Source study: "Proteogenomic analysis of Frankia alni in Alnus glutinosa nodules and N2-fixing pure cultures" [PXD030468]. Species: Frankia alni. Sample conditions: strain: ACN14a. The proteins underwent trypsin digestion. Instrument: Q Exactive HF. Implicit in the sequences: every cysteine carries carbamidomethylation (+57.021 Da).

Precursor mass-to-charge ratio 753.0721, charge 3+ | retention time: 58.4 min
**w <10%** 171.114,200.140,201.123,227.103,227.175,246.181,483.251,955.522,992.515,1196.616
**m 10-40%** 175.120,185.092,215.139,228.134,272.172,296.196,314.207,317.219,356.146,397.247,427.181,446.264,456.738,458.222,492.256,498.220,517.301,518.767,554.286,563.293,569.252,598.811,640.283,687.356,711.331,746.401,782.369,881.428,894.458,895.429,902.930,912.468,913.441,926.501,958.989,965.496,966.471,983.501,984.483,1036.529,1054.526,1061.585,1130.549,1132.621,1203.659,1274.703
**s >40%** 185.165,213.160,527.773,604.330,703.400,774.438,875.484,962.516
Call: IVTTPEEAAAAAAVSTAVSAEAVK
Probability: 0.99
Chemical formula: C97H165N25O36
Cleavages seen: 16 of 23
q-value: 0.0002
Taxon: Frankia alni
Neutral mass: 2256.194 Da
Order not shown by the fragments: I1-V2, T4-A9, V23-K24
Peak labels: 246.18 [y2], 317.22 [y3], 446.26 [y4], 517.30 [y5], 604.33 [y6], 703.40 [y7], 774.44 [y8], 875.48 [y9], 962.52 [y10], 1061.59 [y11], 1132.62 [y12], 1203.66 [y13], 1274.70 [y14], 213.16 [b2], 314.21 [b3], 912.47 [b9], 983.50 [b10], 1196.62 [b13], 296.20 [b3-H2O], 397.25 [b4-H2O], 894.46 [b9-H2O], 965.50 [b10-H2O], 1036.53 [b11-H2O], 185.17 [a2], 171.11 [internal-AV], 201.12 [internal-VT], 227.10 [internal-PE], 356.15 [internal-PEE], 427.18 [internal-PEEA], 498.22 [internal-PEEAA]